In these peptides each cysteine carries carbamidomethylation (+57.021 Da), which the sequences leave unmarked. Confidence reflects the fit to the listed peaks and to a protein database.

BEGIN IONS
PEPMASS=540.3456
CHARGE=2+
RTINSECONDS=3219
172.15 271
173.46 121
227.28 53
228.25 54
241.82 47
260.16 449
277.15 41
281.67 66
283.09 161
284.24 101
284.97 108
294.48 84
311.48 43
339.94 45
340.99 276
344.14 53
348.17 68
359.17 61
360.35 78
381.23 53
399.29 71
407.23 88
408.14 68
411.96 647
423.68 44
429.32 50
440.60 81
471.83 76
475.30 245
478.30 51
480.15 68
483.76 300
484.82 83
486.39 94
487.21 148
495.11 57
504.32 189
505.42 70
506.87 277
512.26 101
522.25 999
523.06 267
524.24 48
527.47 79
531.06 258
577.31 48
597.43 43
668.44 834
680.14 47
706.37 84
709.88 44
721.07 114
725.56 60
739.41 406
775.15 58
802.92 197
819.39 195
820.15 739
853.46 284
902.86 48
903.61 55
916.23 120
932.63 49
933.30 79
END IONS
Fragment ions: [(260.16, "y2"), (359.17, "y3"), (668.44, "y6"), (739.41, "y7"), (853.46, "y8"), (483.76, "y9 2+"), (340.99, "b3"), (411.96, "b4"), (820.15, "b8"), (933.30, "b9"), (531.06, "p-H2O 2+")]
Suggested sequence: [+42.0106]-ALNAPVLVLK, 99%
Chemical formula: C51H90N12O13; Monoisotopic mass: 1078.6750 Da; Matched intensity: 43%; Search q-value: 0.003; Precursor neutral mass: 1078.677 Da

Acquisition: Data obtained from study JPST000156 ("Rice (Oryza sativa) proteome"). Sample origin: Oryza sativa. Recorded for this sample: material: undifferentiated cultured cells; extract: tryptic digest; fraction: SCX flow-through. Proteolysis was carried out with trypsin. Instrument = LTQ Orbitrap; fragmentation = CID. MS2 resolution: low (0.5 m/z tolerance).